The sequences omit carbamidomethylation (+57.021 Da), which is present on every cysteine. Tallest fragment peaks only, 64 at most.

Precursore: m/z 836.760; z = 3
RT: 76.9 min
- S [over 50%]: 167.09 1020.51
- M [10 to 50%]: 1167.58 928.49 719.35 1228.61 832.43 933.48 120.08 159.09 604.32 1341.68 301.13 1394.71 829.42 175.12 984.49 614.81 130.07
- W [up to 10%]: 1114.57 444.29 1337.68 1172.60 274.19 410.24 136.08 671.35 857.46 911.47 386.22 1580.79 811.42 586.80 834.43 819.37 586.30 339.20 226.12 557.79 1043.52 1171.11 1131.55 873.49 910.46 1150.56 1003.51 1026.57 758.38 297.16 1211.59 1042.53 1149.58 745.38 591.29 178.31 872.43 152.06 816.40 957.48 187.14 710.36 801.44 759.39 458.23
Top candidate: APQIGGSFAVWGGLFSTIDCGLVR
Confidence: very high
Modified residues: only the fixed ones | Formula: C114H174N30O32S | Calculated mass: 2507.2631 Da | Explained intensity: 69% | Bonds covered: 17 of 23 | From protein: Mitochondrial import inner membrane translocase subunit Tim17-B (TIMM17B, O60830) | Organism: Homo sapiens
Labelled peaks:
y1 +R 175.12
y2 +V 274.19
y4 +GL 444.29
y5 +C 604.32
y6 +D 719.35
y7 +I 832.43
y8 +T 933.48
y9 +S 1020.51
y10 +F 1167.58
y12 +GL 1337.68
y13 +G 1394.71
y14 +W 1580.79
b3 +APQ 297.16
b4 +I 410.24
b8 758.38
b9 +A 829.42
b10 +V 928.49
b11 +W 1114.57
b13 +GG 1228.61
b14 +L 1341.68
y10-H2O 1149.58
y18-NH3^2+ 984.49
b9-H2O 811.42
b13-NH3 1211.59
PQ internal 226.12
WGG internal 301.13
PQI internal 339.20
imm(F) 120.08
imm(W) 159.09

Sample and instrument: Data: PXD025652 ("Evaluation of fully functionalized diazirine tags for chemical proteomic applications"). The sample originates from Homo sapiens. Proteins were subjected to digestion with trypsin. Instrument: Orbitrap Fusion Lumos (fragmentation by HCD).